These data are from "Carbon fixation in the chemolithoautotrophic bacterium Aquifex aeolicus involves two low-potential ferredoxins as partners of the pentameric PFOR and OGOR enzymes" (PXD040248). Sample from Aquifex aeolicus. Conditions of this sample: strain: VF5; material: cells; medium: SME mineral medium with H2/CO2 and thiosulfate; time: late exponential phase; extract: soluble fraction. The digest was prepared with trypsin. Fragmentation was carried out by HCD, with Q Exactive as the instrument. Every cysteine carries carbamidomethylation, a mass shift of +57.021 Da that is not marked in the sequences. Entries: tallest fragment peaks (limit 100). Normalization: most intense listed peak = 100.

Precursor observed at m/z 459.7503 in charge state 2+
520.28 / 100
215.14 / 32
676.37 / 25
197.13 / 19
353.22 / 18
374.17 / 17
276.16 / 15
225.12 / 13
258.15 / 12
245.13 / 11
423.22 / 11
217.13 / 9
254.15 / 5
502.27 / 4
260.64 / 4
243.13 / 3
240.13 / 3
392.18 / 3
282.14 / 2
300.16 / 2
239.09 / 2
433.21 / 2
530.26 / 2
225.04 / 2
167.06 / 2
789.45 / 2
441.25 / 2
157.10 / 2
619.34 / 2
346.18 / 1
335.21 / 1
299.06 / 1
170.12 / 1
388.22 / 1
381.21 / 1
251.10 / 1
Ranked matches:
1. ELGVPFEK (prob. 99%)
Mods: none
Formula: C43H67N9O13
Monoisotopic mass: 917.4858 Da
Share of listed intensity explained: 87%
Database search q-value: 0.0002
Precursor neutral mass: 917.486 Da
Order taken from the database: E7-K8
Peak annotations: 157.10 = internal-GV, 197.13 = internal-VP, 215.14 = a2, 217.13 = internal-PF-CO, 225.12 = b2-H2O, 243.13 = b2, 245.13 = internal-PF, 254.15 = internal-GVP, 258.15 = y2-H2O, 260.64 = y4 2+, 276.16 = y2, 282.14 = b3-H2O, 300.16 = b3, 374.17 = internal-PFE, 381.21 = b4-H2O, 423.22 = y3, 502.27 = y4-H2O, 520.28 = y4, 619.34 = y5, 676.37 = y6, 789.45 = y7